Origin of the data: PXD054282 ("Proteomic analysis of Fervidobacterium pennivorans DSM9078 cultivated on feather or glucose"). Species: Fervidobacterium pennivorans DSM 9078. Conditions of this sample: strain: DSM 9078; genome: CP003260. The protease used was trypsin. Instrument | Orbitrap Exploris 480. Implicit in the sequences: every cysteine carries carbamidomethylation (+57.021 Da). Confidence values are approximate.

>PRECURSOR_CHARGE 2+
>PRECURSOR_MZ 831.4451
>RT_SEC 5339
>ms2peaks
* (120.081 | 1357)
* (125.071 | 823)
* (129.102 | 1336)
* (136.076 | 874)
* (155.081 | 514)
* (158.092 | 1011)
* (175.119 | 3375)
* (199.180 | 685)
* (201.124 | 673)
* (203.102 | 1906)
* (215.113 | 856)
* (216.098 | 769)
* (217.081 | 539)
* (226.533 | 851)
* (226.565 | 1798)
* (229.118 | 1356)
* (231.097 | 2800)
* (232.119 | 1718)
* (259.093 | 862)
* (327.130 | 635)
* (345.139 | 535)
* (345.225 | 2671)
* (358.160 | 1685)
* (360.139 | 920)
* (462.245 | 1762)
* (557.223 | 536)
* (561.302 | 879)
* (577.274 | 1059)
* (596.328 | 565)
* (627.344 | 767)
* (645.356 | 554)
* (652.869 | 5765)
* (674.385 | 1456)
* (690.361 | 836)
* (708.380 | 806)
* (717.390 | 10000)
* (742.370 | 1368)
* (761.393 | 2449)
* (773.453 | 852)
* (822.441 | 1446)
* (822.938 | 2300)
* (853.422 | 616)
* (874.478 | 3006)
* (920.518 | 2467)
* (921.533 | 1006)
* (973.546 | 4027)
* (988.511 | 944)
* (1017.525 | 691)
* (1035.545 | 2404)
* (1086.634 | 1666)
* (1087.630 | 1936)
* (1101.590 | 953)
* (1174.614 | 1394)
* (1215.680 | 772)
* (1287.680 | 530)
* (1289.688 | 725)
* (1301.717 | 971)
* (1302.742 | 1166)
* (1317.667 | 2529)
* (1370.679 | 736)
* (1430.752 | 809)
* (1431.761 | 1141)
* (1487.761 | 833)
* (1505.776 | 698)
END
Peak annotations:
m/z 717.39: y12^2+
m/z 652.87: y11^2+
m/z 175.12: y1
m/z 345.23: y3
m/z 1317.67: b11
m/z 920.52: y8
m/z 1035.55: y9
m/z 822.94: p-NH3^2+
m/z 358.16: b3
m/z 674.39: y6
m/z 822.44: p-H2O^2+
m/z 1174.61: y10-NH3
m/z 742.37: b6
m/z 120.08: imm(F)
m/z 229.12: b2
m/z 1431.76: b12 13C
m/z 158.09: y1-NH3
m/z 1101.59: b9
m/z 988.51: b8
m/z 561.30: y5
m/z 215.11: y2-NH3
m/z 773.45: y7
m/z 1487.76: b13
m/z 1430.75: b12
m/z 708.38: y12-H2O^2+
m/z 627.34: b5
m/z 1017.53: y9-H2O
m/z 201.12: a2
m/z 596.33: y10^2+
m/z 217.08: int SE
Putative IDs:
- IDEIRDFVLSELGR | 0.99
Chemical formula: C73H120N20O24
Precursor mass error: -1.7 ppm
Bonds covered: 11 of 13
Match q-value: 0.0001
Protein match: DUF2179 domain-containing protein (Ferpe_0307, H9UAA5)
Protein positions: 213-226
Taxon: Fervidobacterium pennivorans
Observed mass: 1660.876 Da
Residues whose order the peaks leave open: I1-D2, S10-E11
Probably co-isolated: TEESQIVLAIDWTR, charge 2, m/z 830.93; its peaks: b2 231.10, b3 360.14, y3 462.25, y4 577.27, y5 690.36, y6 761.39, y7 874.48, y8 973.55, y9 1086.63, y11 1301.72